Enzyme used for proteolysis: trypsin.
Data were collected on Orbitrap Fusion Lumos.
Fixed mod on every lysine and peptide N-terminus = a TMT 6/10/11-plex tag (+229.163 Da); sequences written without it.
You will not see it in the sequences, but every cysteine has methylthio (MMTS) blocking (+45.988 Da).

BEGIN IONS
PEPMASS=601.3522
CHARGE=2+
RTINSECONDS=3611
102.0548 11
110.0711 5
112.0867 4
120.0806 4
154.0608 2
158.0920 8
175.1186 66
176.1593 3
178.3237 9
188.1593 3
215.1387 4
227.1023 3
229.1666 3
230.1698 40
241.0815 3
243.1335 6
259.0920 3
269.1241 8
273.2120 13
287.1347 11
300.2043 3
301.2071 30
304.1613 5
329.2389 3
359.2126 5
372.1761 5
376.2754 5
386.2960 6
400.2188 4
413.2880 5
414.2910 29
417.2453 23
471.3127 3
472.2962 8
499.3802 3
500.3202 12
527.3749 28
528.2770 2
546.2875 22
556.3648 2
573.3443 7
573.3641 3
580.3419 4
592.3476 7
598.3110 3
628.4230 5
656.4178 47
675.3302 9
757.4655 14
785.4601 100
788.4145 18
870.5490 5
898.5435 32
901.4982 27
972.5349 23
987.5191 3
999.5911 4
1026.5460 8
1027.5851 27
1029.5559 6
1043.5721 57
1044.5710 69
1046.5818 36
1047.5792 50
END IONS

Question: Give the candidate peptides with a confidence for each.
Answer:
#1 ALLEEIER | near certain

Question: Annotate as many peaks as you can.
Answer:
m/z 102.0548: E immonium
m/z 112.0867: R-NH3 immonium
m/z 158.0920: y1-NH3
m/z 175.1186: y1
m/z 215.1387: int(LE-CO)
m/z 230.1698: intact tag
m/z 241.0815: int(EE-H2O)
m/z 243.1335: int(LE)
m/z 259.0920: int(EE)
m/z 273.2120: a1
m/z 287.1347: y2-NH3
m/z 301.2071: b1
m/z 304.1613: y2
m/z 372.1761: int(LEE)
m/z 386.2960: a2
m/z 400.2188: y3-NH3
m/z 414.2910: b2
m/z 417.2453: y3
m/z 499.3802: a3
m/z 527.3749: b3
m/z 528.2770: y4-H2O
m/z 546.2875: y4
m/z 592.3476: parent-H2O++
m/z 628.4230: a4
m/z 656.4178: b4
m/z 675.3302: y5
m/z 757.4655: a5
m/z 785.4601: b5
m/z 788.4145: y6
m/z 870.5490: a6
m/z 898.5435: b6
m/z 901.4982: y7
m/z 999.5911: a7
m/z 1027.5851: b7

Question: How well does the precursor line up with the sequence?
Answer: We calculate m/z 601.3531, so the error is -1.5 ppm.

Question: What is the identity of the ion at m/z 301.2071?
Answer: m/z 301.2071 = b1; the first residue (A), charge 1+.